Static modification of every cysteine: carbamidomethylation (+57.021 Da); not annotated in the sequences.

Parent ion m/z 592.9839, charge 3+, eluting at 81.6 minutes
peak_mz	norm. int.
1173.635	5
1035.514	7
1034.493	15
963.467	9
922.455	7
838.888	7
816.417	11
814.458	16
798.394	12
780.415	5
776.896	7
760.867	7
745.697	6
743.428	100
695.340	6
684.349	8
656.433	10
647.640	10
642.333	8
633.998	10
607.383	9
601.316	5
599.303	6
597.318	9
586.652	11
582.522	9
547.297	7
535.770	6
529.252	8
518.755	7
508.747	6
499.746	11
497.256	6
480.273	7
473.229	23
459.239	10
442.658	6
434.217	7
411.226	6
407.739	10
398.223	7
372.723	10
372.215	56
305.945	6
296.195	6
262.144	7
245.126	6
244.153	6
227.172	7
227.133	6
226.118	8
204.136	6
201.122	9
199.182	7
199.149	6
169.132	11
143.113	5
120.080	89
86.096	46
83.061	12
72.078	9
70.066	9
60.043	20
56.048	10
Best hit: IHFMLSSFAPVISAEK - 0.90
PTMs: none
Chemical formula: C83H129N19O22S
Theoretical neutral mass: 1775.9280 Da
Precursor mass error: +1.0 ppm
Matched intensity: 61%
Bonds covered: 8 of 15
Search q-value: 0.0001
Peak identities: imm S (60.043), imm P (70.066), imm V (72.078), imm L/I (86.096), imm F (120.080), internal LS (201.122), y7^2 (372.215), b3 (398.223), y8^2 (407.739), y4 (434.217), b8-H2O^2 (473.229), b9-H2O^2 (508.747), b4 (529.252), y5 (547.297), internal PVISAE (597.318), b5 (642.333), y7 (743.428), b7-H2O (798.394), y8 (814.458), b7 (816.417), b8 (963.467), b9 (1034.493)

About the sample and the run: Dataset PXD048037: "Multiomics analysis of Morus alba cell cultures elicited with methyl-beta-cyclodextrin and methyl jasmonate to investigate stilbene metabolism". The sample analysed here came from Morus alba. Recorded for this sample: material: suspension culture cells; extract: total protein, phenol extraction, tryptic digest. Digested with trypsin. Acquisition details: instrument 6550 iFunnel Q-TOF LC/MS, fragmentation CID.